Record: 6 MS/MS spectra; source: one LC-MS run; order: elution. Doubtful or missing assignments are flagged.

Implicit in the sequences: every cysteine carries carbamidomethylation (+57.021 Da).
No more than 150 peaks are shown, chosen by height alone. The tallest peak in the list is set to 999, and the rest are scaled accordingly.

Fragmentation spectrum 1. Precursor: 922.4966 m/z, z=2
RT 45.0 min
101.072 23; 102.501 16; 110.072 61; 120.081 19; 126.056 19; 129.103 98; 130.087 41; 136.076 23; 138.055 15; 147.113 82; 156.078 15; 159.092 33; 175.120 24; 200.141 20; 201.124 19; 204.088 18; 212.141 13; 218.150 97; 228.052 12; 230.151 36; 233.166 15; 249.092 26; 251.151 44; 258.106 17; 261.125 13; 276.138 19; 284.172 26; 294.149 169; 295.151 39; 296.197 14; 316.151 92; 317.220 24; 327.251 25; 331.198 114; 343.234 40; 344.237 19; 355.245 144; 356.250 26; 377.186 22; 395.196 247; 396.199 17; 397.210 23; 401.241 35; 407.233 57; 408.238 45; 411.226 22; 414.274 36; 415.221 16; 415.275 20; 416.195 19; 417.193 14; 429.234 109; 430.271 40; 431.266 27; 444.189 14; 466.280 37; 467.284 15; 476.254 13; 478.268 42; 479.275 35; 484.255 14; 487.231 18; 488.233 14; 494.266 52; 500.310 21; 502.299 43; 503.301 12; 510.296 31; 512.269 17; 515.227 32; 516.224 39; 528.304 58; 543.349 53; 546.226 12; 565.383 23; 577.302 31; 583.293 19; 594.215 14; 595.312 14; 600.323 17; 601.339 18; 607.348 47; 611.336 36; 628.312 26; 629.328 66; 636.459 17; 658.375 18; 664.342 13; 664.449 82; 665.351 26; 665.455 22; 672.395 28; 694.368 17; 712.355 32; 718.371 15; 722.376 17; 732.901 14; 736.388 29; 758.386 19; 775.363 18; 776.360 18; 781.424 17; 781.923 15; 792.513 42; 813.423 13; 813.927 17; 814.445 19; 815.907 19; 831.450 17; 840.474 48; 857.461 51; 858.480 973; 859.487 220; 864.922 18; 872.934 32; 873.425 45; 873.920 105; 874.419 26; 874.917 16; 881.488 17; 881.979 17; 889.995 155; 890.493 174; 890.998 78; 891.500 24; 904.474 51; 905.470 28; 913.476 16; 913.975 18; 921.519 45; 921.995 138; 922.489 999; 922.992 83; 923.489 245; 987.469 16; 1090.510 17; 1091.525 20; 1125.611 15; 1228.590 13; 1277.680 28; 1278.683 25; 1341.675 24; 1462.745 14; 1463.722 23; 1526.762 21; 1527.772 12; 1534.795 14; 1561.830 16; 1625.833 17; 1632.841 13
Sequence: RVVPLVQM[+15.9949]GETDANVAK with an M+1 precursor
Reliability: 90%
PTMs: oxidation on M8
Elemental formula: C78H135N23O26S
Theoretical neutral mass: 1841.9669 Da
Identified fragments: 101.072 (immonium Q), 129.103 (y1-H2O), 130.087 (y1-NH3), 147.113 (y1), 200.141 (y2-H2O), 201.124 (y2-NH3), 218.150 (y2), 317.220 (y3), 327.251 (a3), 355.245 (b3), 356.250 (b3 iso1), 431.266 (y4), 502.299 (y5), 503.301 (y5 iso1), 565.383 (b5), 636.459 (a6), 664.449 (b6), 665.455 (b6 iso1), 718.371 (y7), 792.513 (b7), 813.423 (b15^2), 813.927 (b15^2 iso1), 889.995 (prec-CH4SO^2), 890.493 (prec-CH4SO^2 iso1), 890.998 (prec-CH4SO^2 iso2), 891.500 (prec-CH4SO^2 iso3), 913.476 (prec-NH3^2), 913.975 (prec-NH3^2 iso1), 921.995 (prec^2), 922.489 (prec^2 iso1), 922.992 (prec^2 iso2), 987.469 (y10-CH4SO), 1125.611 (b10), 1277.680 (b12-CH4SO), 1278.683 (b12-CH4SO iso1), 1341.675 (b12), 1526.762 (b14), 1527.772 (b14 iso1), 1561.830 (b15-CH4SO), 1625.833 (b15)

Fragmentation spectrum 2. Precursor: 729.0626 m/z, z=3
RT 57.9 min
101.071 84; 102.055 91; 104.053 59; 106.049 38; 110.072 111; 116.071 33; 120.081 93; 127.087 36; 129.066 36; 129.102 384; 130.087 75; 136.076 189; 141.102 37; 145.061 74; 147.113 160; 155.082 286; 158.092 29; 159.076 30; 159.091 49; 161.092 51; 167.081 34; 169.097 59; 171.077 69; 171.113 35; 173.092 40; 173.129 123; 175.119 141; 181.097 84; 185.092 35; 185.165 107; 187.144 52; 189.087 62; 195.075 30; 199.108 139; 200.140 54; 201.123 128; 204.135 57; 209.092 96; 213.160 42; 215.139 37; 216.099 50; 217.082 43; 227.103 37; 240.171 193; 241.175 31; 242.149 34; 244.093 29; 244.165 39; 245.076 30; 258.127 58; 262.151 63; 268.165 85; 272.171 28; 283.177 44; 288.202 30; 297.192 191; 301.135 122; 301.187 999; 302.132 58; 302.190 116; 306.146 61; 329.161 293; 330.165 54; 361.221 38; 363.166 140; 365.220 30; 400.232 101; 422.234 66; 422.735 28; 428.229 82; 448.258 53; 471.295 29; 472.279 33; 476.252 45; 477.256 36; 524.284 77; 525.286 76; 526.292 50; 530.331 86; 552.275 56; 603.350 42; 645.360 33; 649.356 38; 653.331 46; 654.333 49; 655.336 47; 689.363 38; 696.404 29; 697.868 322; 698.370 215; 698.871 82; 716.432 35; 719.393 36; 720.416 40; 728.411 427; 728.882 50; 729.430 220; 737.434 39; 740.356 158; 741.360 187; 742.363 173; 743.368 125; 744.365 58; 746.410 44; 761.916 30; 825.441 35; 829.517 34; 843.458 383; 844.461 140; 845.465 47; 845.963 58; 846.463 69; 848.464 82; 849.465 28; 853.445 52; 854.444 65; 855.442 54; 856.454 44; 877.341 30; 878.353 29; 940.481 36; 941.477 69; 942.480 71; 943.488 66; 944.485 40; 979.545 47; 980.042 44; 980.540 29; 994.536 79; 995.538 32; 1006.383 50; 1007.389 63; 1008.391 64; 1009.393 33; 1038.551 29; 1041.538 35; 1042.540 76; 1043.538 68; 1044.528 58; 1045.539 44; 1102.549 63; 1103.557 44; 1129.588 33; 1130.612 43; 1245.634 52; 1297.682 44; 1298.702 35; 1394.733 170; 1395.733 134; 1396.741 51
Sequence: EPPGLPAKPPASAQPTDELLR with an M+1 precursor
Reliability: 90%
PTMs: none
Elemental formula: C97H158N26O31
Theoretical neutral mass: 2183.1586 Da
Identified fragments: 101.071 (immonium Q), 102.055 (a1), 158.092 (y1-NH3), 175.119 (y1), 199.108 (a2), 209.092 (b2-H2O), 227.103 (b2), 268.165 (int PGL), 288.202 (y2), 297.192 (int PAK), 306.146 (b3-H2O), 363.166 (b4-H2O), 365.220 (int PPGL), 422.234 (y7^2), 422.735 (y7^2 iso1), 476.252 (b5-H2O), 530.331 (y4), 645.360 (y5), 689.363 (y13-NH3^2), 697.868 (y13^2), 698.370 (y13^2 iso1), 698.871 (y13^2 iso2), 746.410 (y6), 761.916 (y14^2), 825.441 (y7-H2O), 843.458 (y7), 844.461 (y7 iso1), 845.465 (y7 iso2), 845.963 (y16^2), 846.463 (y16^2 iso1), 940.481 (b19-NH3^2), 979.545 (y19^2), 980.042 (y19^2 iso1), 980.540 (y19^2 iso2), 1129.588 (y10), 1297.682 (y12), 1394.733 (y13), 1395.733 (y13 iso1), 1396.741 (y13 iso2)

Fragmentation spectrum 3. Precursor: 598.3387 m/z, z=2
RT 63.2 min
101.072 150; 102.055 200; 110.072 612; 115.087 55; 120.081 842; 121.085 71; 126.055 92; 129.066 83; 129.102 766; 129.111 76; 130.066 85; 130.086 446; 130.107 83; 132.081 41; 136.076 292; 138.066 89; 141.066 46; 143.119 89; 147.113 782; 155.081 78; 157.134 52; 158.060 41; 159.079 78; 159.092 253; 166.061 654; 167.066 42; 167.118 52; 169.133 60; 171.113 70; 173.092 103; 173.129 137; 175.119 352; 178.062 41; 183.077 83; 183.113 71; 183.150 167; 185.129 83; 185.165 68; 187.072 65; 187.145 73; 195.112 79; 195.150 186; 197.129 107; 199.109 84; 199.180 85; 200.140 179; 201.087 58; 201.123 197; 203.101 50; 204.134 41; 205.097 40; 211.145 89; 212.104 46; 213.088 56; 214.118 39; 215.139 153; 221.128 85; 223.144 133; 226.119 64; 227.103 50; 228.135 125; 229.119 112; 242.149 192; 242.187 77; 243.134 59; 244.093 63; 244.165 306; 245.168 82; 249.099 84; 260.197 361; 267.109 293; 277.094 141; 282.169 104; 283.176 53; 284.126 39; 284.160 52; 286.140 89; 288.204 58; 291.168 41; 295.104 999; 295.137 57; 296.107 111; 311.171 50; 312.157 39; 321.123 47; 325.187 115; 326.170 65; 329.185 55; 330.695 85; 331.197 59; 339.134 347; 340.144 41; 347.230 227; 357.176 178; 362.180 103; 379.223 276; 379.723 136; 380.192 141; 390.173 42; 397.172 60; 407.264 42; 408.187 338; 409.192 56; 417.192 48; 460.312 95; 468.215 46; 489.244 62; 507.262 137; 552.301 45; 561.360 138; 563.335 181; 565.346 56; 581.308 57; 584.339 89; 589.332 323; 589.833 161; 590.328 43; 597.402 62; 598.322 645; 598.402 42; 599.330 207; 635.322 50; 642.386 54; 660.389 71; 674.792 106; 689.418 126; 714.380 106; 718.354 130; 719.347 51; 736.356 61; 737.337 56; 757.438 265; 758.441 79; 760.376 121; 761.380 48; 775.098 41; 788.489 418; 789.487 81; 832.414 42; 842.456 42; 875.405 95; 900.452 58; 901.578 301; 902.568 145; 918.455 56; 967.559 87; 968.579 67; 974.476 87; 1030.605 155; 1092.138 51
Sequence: [+27.9949]-HEIVQTLSLK
Reliability: 90%
PTMs: formylation on the N-terminus
Elemental formula: C53H90N14O17
Theoretical neutral mass: 1194.6608 Da
Identified fragments: 101.072 (immonium Q), 102.055 (immonium E), 110.072 (immonium H), 129.102 (y1-H2O), 130.086 (y1-NH3), 138.066 (a1), 147.113 (y1), 166.061 (b1), 167.066 (b1 iso1), 173.129 (int LS-CO), 183.113 (int LS-H2O), 187.145 (int TL-CO), 197.129 (int TL-H2O), 200.140 (int VQ-CO), 201.123 (int LS), 215.139 (int TL), 228.135 (int VQ), 242.187 (y2-H2O), 243.134 (int EI), 260.197 (y2), 267.109 (a2), 277.094 (b2-H2O), 295.104 (b2), 296.107 (b2 iso1), 311.171 (int VQT-H2O), 329.185 (int VQT), 347.230 (y3), 380.192 (a3), 390.173 (b3-H2O), 408.187 (b3), 409.192 (b3 iso1), 460.312 (y4), 489.244 (b4-H2O), 507.262 (b4), 561.360 (y5), 589.332 (prec-H2O^2), 589.833 (prec-H2O^2 iso1), 635.322 (b5), 689.418 (y6), 718.354 (b6-H2O), 736.356 (b6), 788.489 (y7), 789.487 (y7 iso1), 832.414 (b7-NH3), 901.578 (y8), 1030.605 (y9)

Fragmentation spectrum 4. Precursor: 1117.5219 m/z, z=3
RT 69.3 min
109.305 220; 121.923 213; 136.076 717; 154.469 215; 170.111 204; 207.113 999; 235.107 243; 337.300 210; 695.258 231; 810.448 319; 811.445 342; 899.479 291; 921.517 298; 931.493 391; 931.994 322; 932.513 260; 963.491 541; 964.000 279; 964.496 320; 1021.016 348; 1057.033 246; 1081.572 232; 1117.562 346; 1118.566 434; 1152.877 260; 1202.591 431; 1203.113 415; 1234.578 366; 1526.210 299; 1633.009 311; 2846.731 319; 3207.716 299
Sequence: AYEDTADDGGELADERPAFPM[+15.9949]VTAPLAQPER with an M+2 precursor
Reliability: 60%
Identified fragments: 136.076 (immonium Y), 207.113 (a2), 235.107 (b2), 810.448 (y7), 811.445 (y7 iso1), 931.493 (y17-CH4SO^2), 931.994 (y17-CH4SO^2 iso1), 963.491 (y17^2), 964.000 (y17^2 iso1), 964.496 (y17^2 iso2), 1021.016 (y18^2)

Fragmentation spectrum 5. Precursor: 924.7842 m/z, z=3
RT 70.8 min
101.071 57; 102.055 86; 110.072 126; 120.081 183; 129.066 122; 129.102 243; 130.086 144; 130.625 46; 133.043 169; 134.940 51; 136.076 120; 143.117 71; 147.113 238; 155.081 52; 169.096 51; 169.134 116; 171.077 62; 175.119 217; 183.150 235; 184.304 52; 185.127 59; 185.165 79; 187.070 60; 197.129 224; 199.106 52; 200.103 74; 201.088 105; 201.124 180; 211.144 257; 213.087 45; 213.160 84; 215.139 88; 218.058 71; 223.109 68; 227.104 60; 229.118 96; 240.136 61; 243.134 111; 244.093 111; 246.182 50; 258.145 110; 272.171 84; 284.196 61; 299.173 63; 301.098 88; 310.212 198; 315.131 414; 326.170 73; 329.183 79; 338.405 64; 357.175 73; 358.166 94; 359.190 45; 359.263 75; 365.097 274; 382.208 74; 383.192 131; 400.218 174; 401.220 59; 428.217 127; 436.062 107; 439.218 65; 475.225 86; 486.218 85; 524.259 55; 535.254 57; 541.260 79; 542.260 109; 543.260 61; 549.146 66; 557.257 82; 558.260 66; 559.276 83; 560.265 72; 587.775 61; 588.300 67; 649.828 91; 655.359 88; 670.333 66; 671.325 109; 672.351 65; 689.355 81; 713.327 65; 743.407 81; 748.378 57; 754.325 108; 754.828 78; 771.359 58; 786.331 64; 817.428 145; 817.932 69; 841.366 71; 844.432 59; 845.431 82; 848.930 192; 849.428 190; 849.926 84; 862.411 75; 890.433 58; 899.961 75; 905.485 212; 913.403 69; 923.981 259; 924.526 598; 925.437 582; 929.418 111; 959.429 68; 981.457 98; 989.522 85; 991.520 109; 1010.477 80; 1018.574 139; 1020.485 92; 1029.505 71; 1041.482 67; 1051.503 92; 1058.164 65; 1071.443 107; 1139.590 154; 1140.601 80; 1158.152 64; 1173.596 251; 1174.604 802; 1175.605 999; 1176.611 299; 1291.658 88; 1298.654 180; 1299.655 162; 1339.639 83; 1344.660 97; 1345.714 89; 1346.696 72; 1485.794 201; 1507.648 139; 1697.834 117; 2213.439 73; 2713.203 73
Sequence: AGADIELGCSTPLM[+15.9949]EASQEGHLELVK with an M+1 precursor
Reliability: 90%
PTMs: oxidation on M14
Elemental formula: C116H191N31O43S2
Theoretical neutral mass: 2770.3153 Da
Identified fragments: 101.071 (a2), 102.055 (immonium E), 110.072 (immonium H), 129.066 (b2), 129.102 (y1-H2O), 130.086 (y1-NH3), 133.043 (immonium C(cam)), 147.113 (y1), 200.103 (b3), 246.182 (y2), 315.131 (b4), 359.263 (y3), 400.218 (a5), 401.220 (a5 iso1), 428.217 (b5), 557.257 (b6), 558.260 (b6 iso1), 670.333 (b7), 848.930 (y15^2), 849.428 (y15^2 iso1), 849.926 (y15^2 iso2), 1051.503 (y19^2), 1139.590 (y10), 1140.601 (y10 iso1)

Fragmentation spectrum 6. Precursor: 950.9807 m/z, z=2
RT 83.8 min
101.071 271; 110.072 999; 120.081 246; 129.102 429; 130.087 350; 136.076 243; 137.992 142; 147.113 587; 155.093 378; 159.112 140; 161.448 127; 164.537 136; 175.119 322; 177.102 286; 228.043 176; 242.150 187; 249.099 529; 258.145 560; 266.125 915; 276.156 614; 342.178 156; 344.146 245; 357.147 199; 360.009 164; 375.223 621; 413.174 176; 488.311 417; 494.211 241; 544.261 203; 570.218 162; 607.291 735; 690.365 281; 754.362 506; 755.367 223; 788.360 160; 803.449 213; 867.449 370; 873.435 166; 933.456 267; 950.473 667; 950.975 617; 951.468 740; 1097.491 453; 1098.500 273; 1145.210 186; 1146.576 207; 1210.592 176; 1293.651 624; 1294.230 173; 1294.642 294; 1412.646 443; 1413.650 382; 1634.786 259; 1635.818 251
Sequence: HQNNIFIDDISDIVEK with an M+1 precursor
Reliability: 99%
PTMs: none
Elemental formula: C83H130N22O29
Theoretical neutral mass: 1898.9374 Da
Identified fragments: 101.071 (immonium Q), 110.072 (immonium H), 120.081 (immonium F), 129.102 (y1-H2O), 130.087 (y1-NH3), 147.113 (y1), 249.099 (b2-NH3), 258.145 (y2-H2O), 266.125 (b2), 276.156 (y2), 342.178 (int NNI), 344.146 (int IDD), 375.223 (y3), 488.311 (y4), 494.211 (b4), 607.291 (b5), 690.365 (y6), 754.362 (b6), 755.367 (b6 iso1), 803.449 (y7), 867.449 (b7), 873.435 (y15-NH3^2), 950.473 (prec^2), 950.975 (prec^2 iso1), 1097.491 (b9), 1098.500 (b9 iso1), 1146.576 (y10), 1210.592 (b10), 1293.651 (y11), 1412.646 (b12), 1413.650 (b12 iso1)

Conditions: The sample originates from Homo sapiens. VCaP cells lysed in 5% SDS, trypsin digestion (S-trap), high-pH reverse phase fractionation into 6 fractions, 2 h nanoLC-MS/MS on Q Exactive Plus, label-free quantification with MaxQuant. The sample: strain: VCaP; material: prostate cancer cell line. The digesting enzyme was trypsin. Acquired on Q Exactive Plus with HCD.